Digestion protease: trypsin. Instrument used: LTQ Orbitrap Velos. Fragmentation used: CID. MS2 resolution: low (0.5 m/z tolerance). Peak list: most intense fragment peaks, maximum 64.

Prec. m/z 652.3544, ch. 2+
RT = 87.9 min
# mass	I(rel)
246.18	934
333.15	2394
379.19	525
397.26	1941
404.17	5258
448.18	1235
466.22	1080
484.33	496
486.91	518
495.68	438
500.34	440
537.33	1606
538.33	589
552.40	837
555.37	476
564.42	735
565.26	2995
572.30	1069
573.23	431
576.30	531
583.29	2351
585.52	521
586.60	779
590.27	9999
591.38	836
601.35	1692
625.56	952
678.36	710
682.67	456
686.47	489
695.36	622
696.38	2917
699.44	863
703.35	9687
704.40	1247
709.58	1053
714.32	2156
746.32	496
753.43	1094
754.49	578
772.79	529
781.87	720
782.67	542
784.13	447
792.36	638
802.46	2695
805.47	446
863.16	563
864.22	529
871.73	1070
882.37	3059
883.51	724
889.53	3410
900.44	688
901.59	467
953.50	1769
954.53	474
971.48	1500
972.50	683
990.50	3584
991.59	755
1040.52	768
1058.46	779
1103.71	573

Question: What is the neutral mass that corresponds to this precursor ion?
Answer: The calculation (m/z − 1.00728) × 2 returns 1302.694 Da.

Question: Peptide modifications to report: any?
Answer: No, there is none to report.

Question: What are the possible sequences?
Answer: {"EAITSVLWASAR": "very strong, 99%"}

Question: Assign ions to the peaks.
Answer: [(246.18, "y2"), (333.15, "y3"), (397.26, "b4-H2O"), (404.17, "y4"), (484.33, "b5-H2O"), (552.40, "y10^2"), (572.30, "y5-H2O"), (583.29, "b6-H2O"), (590.27, "y5"), (591.38, "y5+i"), (601.35, "b6"), (696.38, "b7-H2O"), (703.35, "y6"), (704.40, "y6+i"), (714.32, "b7"), (802.46, "y7"), (882.37, "b8-H2O"), (883.51, "b8-H2O+i"), (889.53, "y8"), (900.44, "b8"), (901.59, "b8+i"), (953.50, "b9-H2O"), (954.53, "b9-H2O+i"), (971.48, "b9"), (990.50, "y9"), (991.59, "y9+i"), (1040.52, "b10-H2O"), (1058.46, "b10"), (1103.71, "y10")]